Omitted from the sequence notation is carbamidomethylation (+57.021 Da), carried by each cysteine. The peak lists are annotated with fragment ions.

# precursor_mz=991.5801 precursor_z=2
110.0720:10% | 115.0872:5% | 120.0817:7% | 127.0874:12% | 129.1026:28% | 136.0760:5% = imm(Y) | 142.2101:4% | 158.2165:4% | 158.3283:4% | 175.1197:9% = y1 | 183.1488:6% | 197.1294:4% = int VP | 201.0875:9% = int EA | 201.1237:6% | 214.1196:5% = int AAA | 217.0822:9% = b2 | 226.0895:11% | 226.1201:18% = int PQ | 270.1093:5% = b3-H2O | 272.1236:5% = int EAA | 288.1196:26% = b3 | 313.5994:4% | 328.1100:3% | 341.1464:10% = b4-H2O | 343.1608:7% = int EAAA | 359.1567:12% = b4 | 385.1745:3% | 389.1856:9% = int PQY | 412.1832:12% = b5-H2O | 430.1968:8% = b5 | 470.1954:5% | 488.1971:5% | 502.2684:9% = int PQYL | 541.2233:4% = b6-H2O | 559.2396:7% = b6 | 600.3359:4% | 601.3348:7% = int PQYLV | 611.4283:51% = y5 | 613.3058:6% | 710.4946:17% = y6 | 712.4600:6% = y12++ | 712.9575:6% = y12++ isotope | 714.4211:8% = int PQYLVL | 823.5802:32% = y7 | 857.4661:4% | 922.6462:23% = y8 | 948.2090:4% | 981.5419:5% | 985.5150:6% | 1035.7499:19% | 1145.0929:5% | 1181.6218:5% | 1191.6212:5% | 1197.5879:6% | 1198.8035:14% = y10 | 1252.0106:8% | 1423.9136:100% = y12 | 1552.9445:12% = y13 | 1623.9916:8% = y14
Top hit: SEAAAEPQYLVLVPLLIR [0.50]; alternatively SEAAAEPQYLVLVPILIR [0.50]
Mass alone cannot separate the I and L versions.

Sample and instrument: Organisms in this study: Anolis carolinensis and Pogona vitticeps. Experimental condition: material: back skin. Proteins were digested with trypsin. Which instrument and fragmentation? Orbitrap Exploris 480 and HCD.